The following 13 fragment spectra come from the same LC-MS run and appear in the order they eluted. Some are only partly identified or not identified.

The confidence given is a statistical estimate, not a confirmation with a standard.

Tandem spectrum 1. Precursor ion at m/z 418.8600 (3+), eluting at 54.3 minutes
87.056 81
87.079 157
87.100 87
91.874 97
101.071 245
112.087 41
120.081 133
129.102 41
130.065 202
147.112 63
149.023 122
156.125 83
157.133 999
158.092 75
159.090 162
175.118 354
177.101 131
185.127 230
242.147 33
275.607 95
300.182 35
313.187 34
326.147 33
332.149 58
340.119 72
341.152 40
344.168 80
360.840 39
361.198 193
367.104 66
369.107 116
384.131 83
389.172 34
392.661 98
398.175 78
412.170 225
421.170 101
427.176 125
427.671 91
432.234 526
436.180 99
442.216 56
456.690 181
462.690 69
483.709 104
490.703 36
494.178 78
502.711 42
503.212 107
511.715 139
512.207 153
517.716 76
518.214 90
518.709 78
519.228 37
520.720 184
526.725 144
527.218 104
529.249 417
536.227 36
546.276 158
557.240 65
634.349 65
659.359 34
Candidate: unidentified

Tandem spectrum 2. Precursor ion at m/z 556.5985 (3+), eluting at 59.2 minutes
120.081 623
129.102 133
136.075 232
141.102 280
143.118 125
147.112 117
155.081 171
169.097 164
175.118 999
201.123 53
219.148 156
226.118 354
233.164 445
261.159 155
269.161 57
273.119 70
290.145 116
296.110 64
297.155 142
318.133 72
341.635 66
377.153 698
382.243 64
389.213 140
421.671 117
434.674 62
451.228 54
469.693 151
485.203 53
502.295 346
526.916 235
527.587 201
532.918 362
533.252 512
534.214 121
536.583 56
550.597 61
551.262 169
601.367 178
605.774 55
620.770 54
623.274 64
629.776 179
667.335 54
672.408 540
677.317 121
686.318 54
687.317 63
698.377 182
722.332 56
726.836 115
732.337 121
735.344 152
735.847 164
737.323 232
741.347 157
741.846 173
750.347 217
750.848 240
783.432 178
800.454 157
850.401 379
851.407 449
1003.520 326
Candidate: no peptide assigned

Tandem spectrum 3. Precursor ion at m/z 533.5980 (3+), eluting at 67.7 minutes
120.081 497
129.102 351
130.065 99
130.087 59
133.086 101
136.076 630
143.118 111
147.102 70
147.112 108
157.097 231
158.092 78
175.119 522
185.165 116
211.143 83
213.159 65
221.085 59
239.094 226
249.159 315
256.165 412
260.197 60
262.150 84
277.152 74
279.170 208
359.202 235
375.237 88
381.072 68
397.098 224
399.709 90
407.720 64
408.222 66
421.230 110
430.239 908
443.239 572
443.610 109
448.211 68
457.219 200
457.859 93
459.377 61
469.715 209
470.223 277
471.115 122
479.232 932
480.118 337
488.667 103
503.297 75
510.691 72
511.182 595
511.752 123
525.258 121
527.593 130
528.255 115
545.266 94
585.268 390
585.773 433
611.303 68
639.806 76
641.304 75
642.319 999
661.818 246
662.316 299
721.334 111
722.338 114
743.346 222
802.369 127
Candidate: LYTLVLTDPDAPSR + a potassium ion in place of a proton (+37.956 Da) (site open)
How sure: probable
Peaks accounted for:
642.319 → y6
430.239 → y4
136.076 → immonium Y
175.119 → y1
249.159 → a2
662.316 → y12^2 iso1
661.818 → y12^2
359.202 → y3
743.346 → y13^2
527.593 → parent-18^3
545.266 → y5
262.150 → y2
158.092 → y1-17
277.152 → b2

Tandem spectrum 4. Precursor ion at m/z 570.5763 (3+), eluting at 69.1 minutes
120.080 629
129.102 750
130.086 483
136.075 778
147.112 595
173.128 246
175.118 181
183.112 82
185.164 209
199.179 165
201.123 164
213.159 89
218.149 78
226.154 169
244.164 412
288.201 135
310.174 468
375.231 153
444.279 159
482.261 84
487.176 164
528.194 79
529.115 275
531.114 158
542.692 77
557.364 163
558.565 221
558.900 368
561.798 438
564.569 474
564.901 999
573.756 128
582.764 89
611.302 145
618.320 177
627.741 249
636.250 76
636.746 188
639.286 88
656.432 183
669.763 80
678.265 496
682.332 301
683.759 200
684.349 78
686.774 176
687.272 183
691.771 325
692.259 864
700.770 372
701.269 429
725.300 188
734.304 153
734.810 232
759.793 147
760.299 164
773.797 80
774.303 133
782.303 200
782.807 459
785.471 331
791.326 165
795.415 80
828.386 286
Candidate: QNC[Propionamide]ELFEQLGEYK + a calcium ion in place of two protons (+37.947 Da) (site open)
How sure: possible
Peaks accounted for:
564.901 → parent-17^3
136.075 → immonium Y
129.102 → y1-18
120.080 → immonium F
147.112 → y1
130.086 → y1-17
564.569 → parent-18^3
310.174 → y2
782.807 → y12-17^2
734.810 → y11^2 iso1
725.300 → y11-18^2
791.326 → y12^2
734.304 → y11^2
573.756 → y9-18^2
582.764 → y9^2

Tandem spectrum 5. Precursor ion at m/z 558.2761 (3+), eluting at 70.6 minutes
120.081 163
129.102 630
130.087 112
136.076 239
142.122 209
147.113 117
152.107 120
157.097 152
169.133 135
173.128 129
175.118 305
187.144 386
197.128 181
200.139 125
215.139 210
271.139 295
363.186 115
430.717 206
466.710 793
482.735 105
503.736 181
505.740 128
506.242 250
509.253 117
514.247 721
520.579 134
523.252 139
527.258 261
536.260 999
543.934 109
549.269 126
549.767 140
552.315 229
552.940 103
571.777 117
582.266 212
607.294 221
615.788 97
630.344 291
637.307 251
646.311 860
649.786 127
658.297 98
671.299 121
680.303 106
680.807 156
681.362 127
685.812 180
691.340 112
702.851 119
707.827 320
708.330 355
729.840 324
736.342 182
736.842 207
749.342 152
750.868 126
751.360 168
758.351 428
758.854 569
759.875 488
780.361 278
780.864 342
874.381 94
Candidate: LTVEDPVTVEYITR with a calcium ion in place of two protons (+37.947 Da) (unlocalised)
How sure: probable
Peaks accounted for:
187.144 → a2
780.864 → y13^2 iso1
729.840 → y12^2
175.118 → y1
780.361 → y13^2
136.076 → immonium Y
552.315 → y4
215.139 → b2
197.128 → b2-18
680.807 → y11^2 iso1
520.579 → y13^3
681.362 → y5
671.299 → y11-18^2
680.303 → y11^2
615.788 → y10^2

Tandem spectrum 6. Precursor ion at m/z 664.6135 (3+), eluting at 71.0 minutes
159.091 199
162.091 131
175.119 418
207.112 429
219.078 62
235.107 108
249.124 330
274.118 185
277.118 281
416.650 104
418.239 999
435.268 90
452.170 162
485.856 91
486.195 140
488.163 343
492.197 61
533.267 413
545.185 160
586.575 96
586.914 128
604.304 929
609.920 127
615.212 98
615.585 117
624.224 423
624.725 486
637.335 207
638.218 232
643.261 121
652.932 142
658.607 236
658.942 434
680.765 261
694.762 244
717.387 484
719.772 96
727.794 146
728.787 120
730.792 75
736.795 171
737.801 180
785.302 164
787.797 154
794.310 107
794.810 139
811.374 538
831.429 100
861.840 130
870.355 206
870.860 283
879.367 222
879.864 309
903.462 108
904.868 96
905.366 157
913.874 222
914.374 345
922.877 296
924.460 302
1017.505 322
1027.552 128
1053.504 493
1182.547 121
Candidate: FSGLDQC[Propionamide]DGGWLADGSVR + a calcium ion in place of two protons (+37.947 Da) (site open)
How sure: probable
Peaks accounted for:
418.239 → y4
604.304 → y6
717.387 → y7
658.942 → parent-18^3 iso1
207.112 → a2
175.119 → y1
533.267 → y5
914.374 → y17-17^2
1017.505 → y10
879.864 → y16^2 iso1
922.877 → y17^2
870.860 → y16-18^2 iso1
658.607 → parent-18^3
879.367 → y16^2
913.874 → y17-18^2
870.355 → y16-18^2
159.091 → immonium W
274.118 → b3-18
736.795 → y13^2
785.302 → y14-18^2
727.794 → y13-18^2
794.810 → y14^2 iso1
586.914 → y16^3 iso1
615.585 → y17^3
235.107 → b2
903.462 → y8
794.310 → y14^2
586.575 → y16^3

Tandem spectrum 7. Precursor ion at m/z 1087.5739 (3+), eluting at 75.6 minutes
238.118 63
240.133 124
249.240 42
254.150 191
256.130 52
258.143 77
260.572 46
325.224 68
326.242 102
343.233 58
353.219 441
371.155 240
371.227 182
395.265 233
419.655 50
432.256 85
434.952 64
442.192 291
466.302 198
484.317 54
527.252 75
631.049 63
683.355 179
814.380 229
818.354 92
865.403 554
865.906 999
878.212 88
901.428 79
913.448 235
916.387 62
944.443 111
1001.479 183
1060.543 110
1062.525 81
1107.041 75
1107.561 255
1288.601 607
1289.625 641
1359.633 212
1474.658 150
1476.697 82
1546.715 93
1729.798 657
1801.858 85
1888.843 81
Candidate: AGAHLQGGAKRVIISAPSADAPMFVMGVNHEK isolated at M+1
How sure: probable
Bond coverage: 11 of 31
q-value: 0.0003
Peaks accounted for:
865.906 → y16^2 iso1
1729.798 → y16
1288.601 → y11
865.403 → y16^2
442.192 → internal PSADA
371.155 → internal PSAD
913.448 → y8
814.380 → y7
1359.633 → y12
683.355 → y6
1474.658 → y13
944.443 → y18^2
1060.543 → y9
326.242 → internal VII
258.143 → y2-18
1107.041 → y21^2
527.252 → y4

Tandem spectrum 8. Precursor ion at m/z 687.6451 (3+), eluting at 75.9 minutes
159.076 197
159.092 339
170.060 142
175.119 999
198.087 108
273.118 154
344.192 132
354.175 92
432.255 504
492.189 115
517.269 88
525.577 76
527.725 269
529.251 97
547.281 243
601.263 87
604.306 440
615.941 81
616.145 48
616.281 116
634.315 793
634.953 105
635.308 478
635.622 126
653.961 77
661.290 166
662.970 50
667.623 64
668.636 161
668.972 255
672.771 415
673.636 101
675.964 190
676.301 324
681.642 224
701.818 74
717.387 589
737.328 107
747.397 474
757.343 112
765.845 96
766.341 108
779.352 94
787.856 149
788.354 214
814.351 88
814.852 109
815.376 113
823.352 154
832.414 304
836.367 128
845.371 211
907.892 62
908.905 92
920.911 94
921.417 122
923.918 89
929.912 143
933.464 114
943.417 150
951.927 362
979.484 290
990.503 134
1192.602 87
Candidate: no confident match

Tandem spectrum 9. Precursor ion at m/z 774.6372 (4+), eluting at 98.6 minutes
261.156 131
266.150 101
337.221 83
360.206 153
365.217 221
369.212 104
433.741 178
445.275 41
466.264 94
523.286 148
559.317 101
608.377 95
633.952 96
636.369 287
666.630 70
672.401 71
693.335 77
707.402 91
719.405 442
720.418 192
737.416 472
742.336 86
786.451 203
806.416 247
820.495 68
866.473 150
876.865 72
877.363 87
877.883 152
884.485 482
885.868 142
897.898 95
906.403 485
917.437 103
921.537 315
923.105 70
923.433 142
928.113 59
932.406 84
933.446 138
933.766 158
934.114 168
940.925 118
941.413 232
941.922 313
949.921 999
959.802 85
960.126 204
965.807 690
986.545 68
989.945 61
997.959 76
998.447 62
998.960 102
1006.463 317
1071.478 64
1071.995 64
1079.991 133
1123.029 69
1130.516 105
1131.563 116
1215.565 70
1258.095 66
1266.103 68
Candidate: TVPPAVTGITFLSGGQSEEEASINLNAINK with a calcium ion in place of two protons (+37.947 Da); the site is not settled
How sure: probable
Peaks accounted for:
949.921 → y18^2
906.403 → y17^2
1006.463 → y19^2
941.922 → y18-17^2 iso1
941.413 → y18-17^2
365.217 → internal VPPA
786.451 → y7
877.883 → y16^2
523.286 → internal PPAVTG
1079.991 → y20^2
261.156 → y2
940.925 → y18-18^2
1130.516 → y21^2
369.212 → internal PAVT
266.150 → internal PPA
559.317 → y5
897.898 → y17-17^2
466.264 → b5
997.959 → y19-17^2
672.401 → y6
1215.565 → y23^2
986.545 → y9
1266.103 → y24^2
1071.478 → y20-17^2
445.275 → y4

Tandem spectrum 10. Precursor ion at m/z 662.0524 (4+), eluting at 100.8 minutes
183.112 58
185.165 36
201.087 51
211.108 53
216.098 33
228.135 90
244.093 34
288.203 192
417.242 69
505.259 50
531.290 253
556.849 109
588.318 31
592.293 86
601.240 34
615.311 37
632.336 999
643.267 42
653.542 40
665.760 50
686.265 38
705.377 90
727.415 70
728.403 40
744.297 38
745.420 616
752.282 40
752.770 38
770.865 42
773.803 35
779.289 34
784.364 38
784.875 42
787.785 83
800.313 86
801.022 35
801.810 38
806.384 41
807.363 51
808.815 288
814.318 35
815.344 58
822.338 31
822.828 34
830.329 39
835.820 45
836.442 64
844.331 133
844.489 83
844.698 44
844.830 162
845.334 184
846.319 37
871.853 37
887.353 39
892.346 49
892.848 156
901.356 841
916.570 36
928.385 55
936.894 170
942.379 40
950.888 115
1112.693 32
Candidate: LNEDMAC[Propionamide]SVAGITSDANVLTNELR with a calcium ion in place of two protons (+37.947 Da) (unlocalised)
How sure: possible
Peaks accounted for:
632.336 → y5
745.420 → y6
531.290 → y4
288.203 → y2
228.135 → b2
844.489 → y7
727.415 → y6-18
417.242 → y3
211.108 → b2-17
770.865 → y14^2
806.384 → y15^2
615.311 → y5-17

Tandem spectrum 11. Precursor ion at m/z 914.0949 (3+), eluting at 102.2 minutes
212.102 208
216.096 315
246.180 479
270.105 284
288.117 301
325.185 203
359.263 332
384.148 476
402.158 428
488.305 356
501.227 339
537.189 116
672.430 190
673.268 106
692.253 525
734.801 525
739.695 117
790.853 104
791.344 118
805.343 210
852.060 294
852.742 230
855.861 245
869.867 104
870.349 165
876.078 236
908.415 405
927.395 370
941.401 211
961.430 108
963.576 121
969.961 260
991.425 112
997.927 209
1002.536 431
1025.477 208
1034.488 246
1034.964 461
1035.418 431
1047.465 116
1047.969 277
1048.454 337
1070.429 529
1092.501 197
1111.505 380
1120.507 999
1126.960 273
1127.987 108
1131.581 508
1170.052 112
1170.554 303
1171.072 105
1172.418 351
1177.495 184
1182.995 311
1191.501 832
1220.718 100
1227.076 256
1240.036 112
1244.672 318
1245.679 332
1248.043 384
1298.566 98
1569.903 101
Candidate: DATNVGDEGGFAPNILENSEALELVK with a potassium ion in place of a proton (+37.956 Da) (unlocalised)
How sure: possible
Peaks accounted for:
1131.581 → y10
246.180 → y2
384.148 → b4-18
1002.536 → y9
402.158 → b4
908.415 → parent-17^3
488.305 → y4
1172.418 → b12
501.227 → b5
359.263 → y3
1245.679 → y11 iso1
1244.672 → y11
216.096 → internal TN
1170.554 → y22^2 iso1
288.117 → b3
270.105 → b3-18
1227.076 → y23^2
1034.488 → y19^2
212.102 → internal PN
325.185 → internal PNI
672.430 → y6
1170.052 → y22^2
673.268 → b7

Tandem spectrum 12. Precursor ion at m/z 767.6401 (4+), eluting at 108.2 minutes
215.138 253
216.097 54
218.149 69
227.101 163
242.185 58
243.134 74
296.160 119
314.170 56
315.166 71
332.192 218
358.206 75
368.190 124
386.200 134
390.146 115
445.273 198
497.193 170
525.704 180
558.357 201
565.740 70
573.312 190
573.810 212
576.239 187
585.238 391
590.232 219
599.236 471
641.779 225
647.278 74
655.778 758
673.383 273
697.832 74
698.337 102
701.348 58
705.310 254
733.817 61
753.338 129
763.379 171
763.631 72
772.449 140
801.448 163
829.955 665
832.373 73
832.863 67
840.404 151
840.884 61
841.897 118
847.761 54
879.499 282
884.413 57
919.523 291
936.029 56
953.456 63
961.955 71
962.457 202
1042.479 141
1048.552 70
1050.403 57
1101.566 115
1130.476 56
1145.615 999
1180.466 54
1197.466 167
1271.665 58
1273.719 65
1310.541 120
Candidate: ELASQPDVDGFLVGGASLKPEFVDIINAK with a calcium ion in place of two protons (+37.947 Da) (unlocalised)
How sure: probable
Peaks accounted for:
1145.615 → y10
829.955 → y16^2
919.523 → y8
879.499 → y17^2
673.383 → y6
215.138 → a2
332.192 → y3
573.810 → y10^2 iso1
558.357 → y5
445.273 → y4
573.312 → y10^2
763.379 → parent-17^4
1197.466 → b11
227.101 → internal PE
801.448 → y15^2
840.404 → b8
772.449 → y7
1310.541 → b12
296.160 → b3-18
243.134 → b2
763.631 → parent-17^4 iso1
315.166 → y3-17
961.955 → b19^2
1048.552 → y9
218.149 → y2
1273.719 → y11
953.456 → b19-17^2
242.185 → internal LK
701.348 → internal PEFVDI
1050.403 → b10
314.170 → b3
936.029 → y18^2
216.097 → internal SQ

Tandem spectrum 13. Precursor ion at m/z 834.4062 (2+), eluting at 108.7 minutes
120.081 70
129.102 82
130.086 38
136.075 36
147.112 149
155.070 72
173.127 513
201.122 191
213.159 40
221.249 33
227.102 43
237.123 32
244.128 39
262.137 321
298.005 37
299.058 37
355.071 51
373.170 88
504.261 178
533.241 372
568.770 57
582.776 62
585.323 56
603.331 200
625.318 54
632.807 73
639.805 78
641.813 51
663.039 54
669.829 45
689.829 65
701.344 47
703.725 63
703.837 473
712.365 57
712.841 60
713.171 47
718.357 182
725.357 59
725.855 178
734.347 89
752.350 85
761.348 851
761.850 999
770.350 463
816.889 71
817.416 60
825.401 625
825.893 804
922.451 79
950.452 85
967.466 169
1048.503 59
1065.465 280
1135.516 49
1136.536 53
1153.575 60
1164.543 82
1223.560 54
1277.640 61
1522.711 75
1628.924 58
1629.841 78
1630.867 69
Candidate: SLADELALVDVLEDK with a calcium ion in place of two protons (+37.947 Da) (unlocalised)
How sure: probable
Peaks accounted for:
825.893 → parent-17^2
825.401 → parent-18^2
173.127 → a2
262.137 → y2
1065.465 → b10
603.331 → y5
201.122 → b2
718.357 → y6
504.261 → y4
147.112 → y1
734.347 → y13^2
373.170 → y3-18
950.452 → b9
1164.543 → b11
129.102 → y1-18
922.451 → a9
689.829 → y12-18^2
1277.640 → b12
817.416 → y7
725.357 → y13-18^2
585.323 → y5-18
701.344 → y6-17
213.159 → internal LV
244.128 → y2-18
130.086 → y1-17

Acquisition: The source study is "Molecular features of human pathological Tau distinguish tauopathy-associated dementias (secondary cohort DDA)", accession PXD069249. This sample is of Homo sapiens origin. Experimental condition: material: brain tissue, Brodmann area 39; extract: sarkosyl-insoluble fraction; clinical group: Pick's disease. Protein digestion was performed with trypsin. Fragment spectra were generated by HCD and measured on Q Exactive HF.